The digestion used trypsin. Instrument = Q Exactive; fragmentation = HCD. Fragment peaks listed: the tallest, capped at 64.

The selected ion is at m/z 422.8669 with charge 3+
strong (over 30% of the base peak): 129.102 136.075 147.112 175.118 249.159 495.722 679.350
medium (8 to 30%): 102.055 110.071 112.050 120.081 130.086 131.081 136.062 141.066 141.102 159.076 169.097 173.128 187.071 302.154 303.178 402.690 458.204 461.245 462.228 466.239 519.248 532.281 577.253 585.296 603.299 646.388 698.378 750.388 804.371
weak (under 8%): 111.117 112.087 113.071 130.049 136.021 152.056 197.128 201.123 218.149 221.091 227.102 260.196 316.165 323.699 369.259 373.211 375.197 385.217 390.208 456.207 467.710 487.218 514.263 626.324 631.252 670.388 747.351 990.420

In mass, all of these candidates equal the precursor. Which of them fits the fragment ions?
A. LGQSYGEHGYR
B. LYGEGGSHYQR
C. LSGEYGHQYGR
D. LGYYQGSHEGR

B fits best.

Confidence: 99%
Assigned peaks: Y immonium 136.08, a2 249.16, y9++ 495.72, y1 175.12, y7++ 402.69, y7 804.37, H immonium 110.07, y3 466.24, E immonium 102.06, y8-H2O++ 458.20, y4++ 302.15, y4 603.30, b6 577.25, y2 303.18, b3-H2O 316.17, R-NH3 immonium 112.09, y6 747.35
Probable co-eluting peptide: RIDEALK/2 at m/z 422.75, with y1 147.11, y2 260.20, b3 385.22, b4 514.26, b5 585.30, b6 698.38